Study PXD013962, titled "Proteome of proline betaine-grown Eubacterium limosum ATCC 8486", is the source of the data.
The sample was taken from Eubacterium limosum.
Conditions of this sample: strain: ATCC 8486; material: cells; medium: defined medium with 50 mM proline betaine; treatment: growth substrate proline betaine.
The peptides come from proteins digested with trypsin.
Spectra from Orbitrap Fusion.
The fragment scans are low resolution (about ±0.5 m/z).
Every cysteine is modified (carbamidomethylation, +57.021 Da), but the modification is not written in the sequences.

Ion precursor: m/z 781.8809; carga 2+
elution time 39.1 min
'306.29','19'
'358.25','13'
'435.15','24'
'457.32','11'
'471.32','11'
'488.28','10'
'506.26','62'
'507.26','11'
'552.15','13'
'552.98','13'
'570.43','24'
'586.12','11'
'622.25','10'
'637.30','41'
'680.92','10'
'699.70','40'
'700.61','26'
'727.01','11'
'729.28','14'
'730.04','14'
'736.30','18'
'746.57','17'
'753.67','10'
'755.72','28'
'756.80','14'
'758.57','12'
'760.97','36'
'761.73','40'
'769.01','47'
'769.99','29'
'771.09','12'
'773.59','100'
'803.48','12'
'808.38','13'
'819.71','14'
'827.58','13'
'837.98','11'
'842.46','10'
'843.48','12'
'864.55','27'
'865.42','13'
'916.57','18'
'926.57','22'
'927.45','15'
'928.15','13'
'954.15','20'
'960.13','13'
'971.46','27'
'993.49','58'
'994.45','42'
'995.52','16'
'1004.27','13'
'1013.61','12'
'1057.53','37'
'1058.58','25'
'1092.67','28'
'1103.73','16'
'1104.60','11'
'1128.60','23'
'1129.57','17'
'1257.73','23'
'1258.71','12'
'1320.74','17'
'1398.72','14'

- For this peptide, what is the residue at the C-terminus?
  R = arginine.

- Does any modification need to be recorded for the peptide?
  Nope.

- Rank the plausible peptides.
  1) IEDLVEQVMAEMR	almost certain, 99%

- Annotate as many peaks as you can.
  306.29: y2, 435.15: y3, 506.26: y4, 637.30: y5, 736.30: y6, 864.55: y7, 993.49: y8, 1092.67: y9, 1320.74: y11, 358.25: b3, 471.32: b4, 570.43: b5, 699.70: b6, 827.58: b7, 926.57: b8, 1057.53: b9, 1128.60: b10, 1257.73: b11, 488.28: y4-H2O or y8-H2O 2+, 507.26: y4 iso1, 865.42: y7 iso1, 927.45: b8 iso1, 994.45: y8 iso1, 1058.58: b9 iso1, 1129.57: b10 iso1, 1258.71: b11 iso1

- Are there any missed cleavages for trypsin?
  Zero missed sites.

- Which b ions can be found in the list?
  b3, b4, b5, b6, b7, b8, b9, b10 and b11.